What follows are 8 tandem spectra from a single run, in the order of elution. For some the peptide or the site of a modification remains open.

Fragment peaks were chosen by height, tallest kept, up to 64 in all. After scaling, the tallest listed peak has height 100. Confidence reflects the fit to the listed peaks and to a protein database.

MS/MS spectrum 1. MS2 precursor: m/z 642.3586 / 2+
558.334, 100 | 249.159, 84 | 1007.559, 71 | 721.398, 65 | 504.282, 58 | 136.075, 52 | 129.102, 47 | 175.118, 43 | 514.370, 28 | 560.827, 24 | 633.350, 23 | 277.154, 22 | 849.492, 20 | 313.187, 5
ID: YLGTKYPGTKR, very high, 99%
Precursor error: -0.6 ppm
Intensity explained: 88%
Bond coverage: 6 of 10
Species: Pseudomonas putida
Precursor neutral mass: 1282.703 Da
What each peak is: 558.334 y5, 249.159 a2, 1007.559 y9, 721.398 y6, 504.282 y9²⁺, 136.075 immonium Y, 175.118 y1, 560.827 y10²⁺, 633.350 precursor-H2O²⁺, 277.154 b2, 849.492 y7

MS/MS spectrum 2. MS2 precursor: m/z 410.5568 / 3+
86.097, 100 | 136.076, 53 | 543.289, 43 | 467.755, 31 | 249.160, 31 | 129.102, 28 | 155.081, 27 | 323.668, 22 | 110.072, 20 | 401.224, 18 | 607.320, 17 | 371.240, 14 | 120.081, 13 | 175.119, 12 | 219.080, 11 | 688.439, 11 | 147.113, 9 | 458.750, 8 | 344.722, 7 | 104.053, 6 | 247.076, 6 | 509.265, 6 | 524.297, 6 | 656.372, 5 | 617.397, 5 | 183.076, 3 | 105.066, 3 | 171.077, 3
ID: [Gln->pyro-Glu]-QALDMAVDKKK, very high, 99%
Precursor error: +0.0 ppm
Intensity explained: 50%
Bond coverage: 5 of 10
Species: Pseudomonas putida
Precursor neutral mass: 1228.649 Da
What each peak is: 86.097 immonium L/I, 467.755 y8²⁺, 129.102 y1-H2O, 155.081 a2, 219.080 int DM-CO, 688.439 y6, 147.113 y1, 458.750 y8-H2O²⁺, 344.722 y6²⁺, 104.053 immonium M, 247.076 int DM, 524.297 y9²⁺, 617.397 y5, 183.076 b2

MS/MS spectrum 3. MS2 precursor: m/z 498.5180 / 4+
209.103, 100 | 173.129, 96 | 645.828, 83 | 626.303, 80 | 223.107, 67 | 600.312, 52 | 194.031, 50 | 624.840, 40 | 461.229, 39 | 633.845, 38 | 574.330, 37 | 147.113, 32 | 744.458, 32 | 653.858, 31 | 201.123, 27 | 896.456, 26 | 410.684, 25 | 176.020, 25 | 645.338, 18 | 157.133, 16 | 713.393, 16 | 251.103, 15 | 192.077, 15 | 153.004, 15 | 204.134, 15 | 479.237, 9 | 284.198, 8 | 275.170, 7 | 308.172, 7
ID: AHVGNFVELKNAHLGEGAK, very high, 99%
Precursor error: +2.2 ppm
Intensity explained: 40%
Bond coverage: 9 of 18
Species: Pseudomonas putida
Precursor neutral mass: 1990.043 Da
What each peak is: 209.103 b2, 626.303 b6, 624.840 y12-H2O²⁺, 461.229 y5, 633.845 y12²⁺, 147.113 y1, 201.123 y2-NH3, 896.456 y9, 479.237 b5, 275.170 y3, 308.172 b3

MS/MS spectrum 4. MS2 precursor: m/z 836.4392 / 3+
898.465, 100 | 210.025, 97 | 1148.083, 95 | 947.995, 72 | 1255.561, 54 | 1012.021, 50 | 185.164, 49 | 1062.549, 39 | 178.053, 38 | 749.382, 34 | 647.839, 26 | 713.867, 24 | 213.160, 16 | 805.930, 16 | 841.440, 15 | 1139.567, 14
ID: VLGNTQVNALAGIRPQGPDC[Carbamidomethyl]ATVR, high, 90%
Precursor error: -4.7 ppm
Intensity explained: 71%
Bond coverage: 9 of 23
Species: Pseudomonas putida
Precursor neutral mass: 2506.296 Da
What each peak is: 898.465 y17²⁺, 1148.083 y22²⁺, 947.995 y18²⁺, 1012.021 y19²⁺, 185.164 a2, 1062.549 y20²⁺, 749.382 y14²⁺, 713.867 y13²⁺, 213.160 b2, 805.930 y15²⁺, 841.440 y16²⁺, 1139.567 y22-NH3²⁺

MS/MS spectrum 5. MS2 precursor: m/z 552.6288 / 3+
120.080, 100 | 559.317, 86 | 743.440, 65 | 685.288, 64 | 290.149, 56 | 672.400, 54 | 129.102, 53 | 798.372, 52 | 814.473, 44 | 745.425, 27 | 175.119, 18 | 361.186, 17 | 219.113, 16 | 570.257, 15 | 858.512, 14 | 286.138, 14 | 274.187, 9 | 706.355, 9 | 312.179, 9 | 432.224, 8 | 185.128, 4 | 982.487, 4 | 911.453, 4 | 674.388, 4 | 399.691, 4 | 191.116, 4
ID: FKDLGLAIIDEEHR, very high, 99%
Precursor error: -2.0 ppm
Intensity explained: 44%
Bond coverage: 7 of 13
Species: Pseudomonas putida
Precursor neutral mass: 1654.865 Da
What each peak is: 120.080 immonium F, 685.288 y5, 798.372 y6, 745.425 b7, 175.119 y1, 570.257 y4, 858.512 b8, 286.138 int DLG, 312.179 y2, 185.128 int LA, 982.487 y8, 911.453 y7, 674.388 b6, 399.691 y6²⁺
Likely interfering peptide: AAFAALGVEVR (2+, m/z 552.31): 274.187 y2, 290.149 b3, 361.186 b4, 432.224 b5, 559.317 y5, 672.400 y6, 743.440 y7, 814.473 y8

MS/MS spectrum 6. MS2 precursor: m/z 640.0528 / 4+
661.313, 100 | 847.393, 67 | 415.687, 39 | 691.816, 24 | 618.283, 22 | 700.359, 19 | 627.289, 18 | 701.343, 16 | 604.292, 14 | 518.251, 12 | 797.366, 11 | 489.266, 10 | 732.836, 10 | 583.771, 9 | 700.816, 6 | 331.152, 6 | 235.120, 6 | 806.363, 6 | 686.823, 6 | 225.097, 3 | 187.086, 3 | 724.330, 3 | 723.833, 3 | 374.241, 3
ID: NPHSFINTTPHMSFVWGDDNIK, high, 90%
Precursor error: -1.4 ppm
Intensity explained: 67%
Bond coverage: 7 of 21
Species: Pseudomonas putida
Precursor neutral mass: 2556.182 Da
What each peak is: 661.313 y6, 847.393 y7, 415.687 y7-NH3²⁺, 604.292 y5, 797.366 b14-H2O²⁺, 489.266 y4, 732.836 b13²⁺, 331.152 b3-H2O, 235.120 int PH, 806.363 b14²⁺, 225.097 int HS, 724.330 b13-NH3²⁺, 723.833 b13-H2O²⁺, 374.241 y3

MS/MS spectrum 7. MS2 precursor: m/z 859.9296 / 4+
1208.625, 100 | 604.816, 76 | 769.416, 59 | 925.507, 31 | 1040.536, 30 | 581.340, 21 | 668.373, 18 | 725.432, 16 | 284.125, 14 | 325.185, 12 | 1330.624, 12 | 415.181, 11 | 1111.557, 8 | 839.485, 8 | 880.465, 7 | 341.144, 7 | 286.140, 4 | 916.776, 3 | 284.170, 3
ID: QVIGDEISDDYIKSFLQFEPADGVTSPSLHK isolated at M+1, low, 55%; QVIGDEISDDYIKSFLEFEPADGVTSPSLHK, very low, 25%; QVIGDEISDDYVKTFLQFEPADGVTSPSLHK isolated at M+1, very low, 10%
Precursor neutral mass: 3435.689 Da (M+1 peak)
What each peak is for the leading candidate: 1208.625 y12, 604.816 y12²⁺, 769.416 y7, 925.507 y9, 1040.536 y10, 581.340 y5, 668.373 y6, 284.125 int PAD, 1330.624 b12-H2O, 415.181 int IGDE, 341.144 int PADG, 286.140 int IGD, 284.170 y2

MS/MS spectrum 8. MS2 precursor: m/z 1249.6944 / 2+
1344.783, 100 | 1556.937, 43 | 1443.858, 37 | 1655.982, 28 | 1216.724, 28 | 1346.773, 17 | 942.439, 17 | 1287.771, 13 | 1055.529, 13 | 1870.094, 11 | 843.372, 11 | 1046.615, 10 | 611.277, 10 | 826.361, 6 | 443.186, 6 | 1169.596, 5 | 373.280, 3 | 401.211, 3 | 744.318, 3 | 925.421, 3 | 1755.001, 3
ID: AQNESVDVVLVGAGIMSATLAVLLK, high, 90%
Precursor error: -3.3 ppm
Intensity explained: 92%
Bond coverage: 11 of 24
Species: Pseudomonas putida
Precursor neutral mass: 2497.374 Da
What each peak is: 1344.783 y14, 1556.937 y16, 1443.858 y15, 1655.982 y17, 1216.724 y12, 942.439 b9, 1287.771 y13, 1055.529 b10, 1870.094 y19, 843.372 b8, 1046.615 y10, 611.277 b6-H2O, 826.361 b8-NH3, 443.186 b4, 373.280 y3, 744.318 b7, 925.421 b9-NH3

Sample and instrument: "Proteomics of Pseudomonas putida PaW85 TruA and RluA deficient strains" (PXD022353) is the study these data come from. Sample species: Pseudomonas putida KT2440. Experimental condition: strain: PaW85 (KT2440 isogenic); material: whole cells; genotype: rluA deletion; medium: M9 glucose + casamino acids; time: mid-log phase. Digestion: trypsin. Data acquired on LTQ Orbitrap XL.